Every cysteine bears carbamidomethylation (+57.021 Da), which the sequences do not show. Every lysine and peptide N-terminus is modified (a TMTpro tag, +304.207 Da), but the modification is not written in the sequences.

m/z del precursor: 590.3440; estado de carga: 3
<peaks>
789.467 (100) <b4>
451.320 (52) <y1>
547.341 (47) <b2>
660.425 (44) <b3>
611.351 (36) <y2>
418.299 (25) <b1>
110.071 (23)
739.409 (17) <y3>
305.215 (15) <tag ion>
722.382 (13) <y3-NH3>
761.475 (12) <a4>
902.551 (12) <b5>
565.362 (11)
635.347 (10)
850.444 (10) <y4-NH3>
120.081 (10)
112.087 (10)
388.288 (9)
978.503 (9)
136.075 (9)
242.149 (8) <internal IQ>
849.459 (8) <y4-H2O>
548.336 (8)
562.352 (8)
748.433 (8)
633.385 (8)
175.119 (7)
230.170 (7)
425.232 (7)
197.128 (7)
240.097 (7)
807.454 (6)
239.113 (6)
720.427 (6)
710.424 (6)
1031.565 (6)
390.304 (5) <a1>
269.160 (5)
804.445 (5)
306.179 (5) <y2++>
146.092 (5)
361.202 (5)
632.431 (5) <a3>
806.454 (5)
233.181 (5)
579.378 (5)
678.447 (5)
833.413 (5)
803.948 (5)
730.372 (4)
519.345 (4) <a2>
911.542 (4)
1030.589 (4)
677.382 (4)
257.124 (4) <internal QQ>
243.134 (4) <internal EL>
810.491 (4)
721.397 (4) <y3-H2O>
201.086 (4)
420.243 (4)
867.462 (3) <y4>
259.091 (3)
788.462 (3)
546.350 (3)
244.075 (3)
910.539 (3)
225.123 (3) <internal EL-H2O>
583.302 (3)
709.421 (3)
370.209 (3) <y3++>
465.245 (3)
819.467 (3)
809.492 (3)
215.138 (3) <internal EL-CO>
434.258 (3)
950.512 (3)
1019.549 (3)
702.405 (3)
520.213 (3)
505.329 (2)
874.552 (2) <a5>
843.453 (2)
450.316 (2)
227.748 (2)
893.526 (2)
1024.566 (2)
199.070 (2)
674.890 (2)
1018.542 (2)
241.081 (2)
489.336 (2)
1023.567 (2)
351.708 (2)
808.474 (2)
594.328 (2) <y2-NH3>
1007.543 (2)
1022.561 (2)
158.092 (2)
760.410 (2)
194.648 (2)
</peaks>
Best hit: LELEIQQCK
How sure: high
Mods: only the fixed ones | Monoisotopic mass: 1768.0050 Da | Precursor mass error: +2.9 ppm | Share of listed intensity explained: 56% | Backbone bonds with an ion: 8 of 8 | Species: Homo sapiens | Precursor neutral mass: 1768.010 Da

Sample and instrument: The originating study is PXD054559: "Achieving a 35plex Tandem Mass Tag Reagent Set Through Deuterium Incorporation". The sample was obtained from Homo sapiens. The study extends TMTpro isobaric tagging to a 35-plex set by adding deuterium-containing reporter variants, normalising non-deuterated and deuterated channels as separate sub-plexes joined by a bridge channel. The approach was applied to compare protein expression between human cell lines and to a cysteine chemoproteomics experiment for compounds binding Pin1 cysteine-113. Sample conditions: material: cells. The proteins had been digested by trypsin. Fragmentation: HCD.